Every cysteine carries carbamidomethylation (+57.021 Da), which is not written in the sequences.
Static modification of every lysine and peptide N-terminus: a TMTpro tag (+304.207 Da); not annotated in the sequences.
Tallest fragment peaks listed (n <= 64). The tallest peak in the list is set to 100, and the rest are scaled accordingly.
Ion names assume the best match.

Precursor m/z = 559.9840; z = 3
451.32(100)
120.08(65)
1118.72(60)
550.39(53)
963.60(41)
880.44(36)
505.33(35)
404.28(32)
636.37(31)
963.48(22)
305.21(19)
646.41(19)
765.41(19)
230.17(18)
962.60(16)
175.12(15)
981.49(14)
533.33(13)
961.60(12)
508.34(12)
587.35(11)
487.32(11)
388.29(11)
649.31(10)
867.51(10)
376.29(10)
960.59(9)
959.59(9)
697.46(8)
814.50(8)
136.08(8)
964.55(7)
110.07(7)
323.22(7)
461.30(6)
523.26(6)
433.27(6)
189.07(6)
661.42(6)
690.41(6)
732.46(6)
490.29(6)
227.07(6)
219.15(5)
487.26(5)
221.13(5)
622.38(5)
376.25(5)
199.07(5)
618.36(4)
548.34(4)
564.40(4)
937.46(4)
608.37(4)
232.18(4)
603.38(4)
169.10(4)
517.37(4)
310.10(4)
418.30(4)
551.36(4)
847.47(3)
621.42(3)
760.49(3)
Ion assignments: y1 (451.32) | y2 (550.39) | y3 (697.46) | b1 (404.28) | b2 (505.33) | b3 (636.37) | b4 (765.41) | b5 (880.44) | b6 (981.49) | b2-H2O (487.32) | b3-H2O (618.36) | b6-H2O (963.48) | a1 (376.29) | a3 (608.37) | immonium F (120.08) | tag ion (305.21)
Candidate: VTMEDTFVK
Confidence: 99%
PTMs: only the fixed ones
Chemical formula: C63[13C]14H126N12[15N]4O22S
Cleavages seen: 8 of 8
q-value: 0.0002
Protein: HEAT repeat-containing protein 1 (Heatr1, G3X9B1)
Stretches of unproven order: none

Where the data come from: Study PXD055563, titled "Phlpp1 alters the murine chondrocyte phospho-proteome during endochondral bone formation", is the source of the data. In terms of species, the sample is from Mus musculus. Sample details: material: chondrocytes; extract: total protein (unenriched); fraction: 05. enzyme=trypsin. Instrument: Orbitrap Fusion Lumos.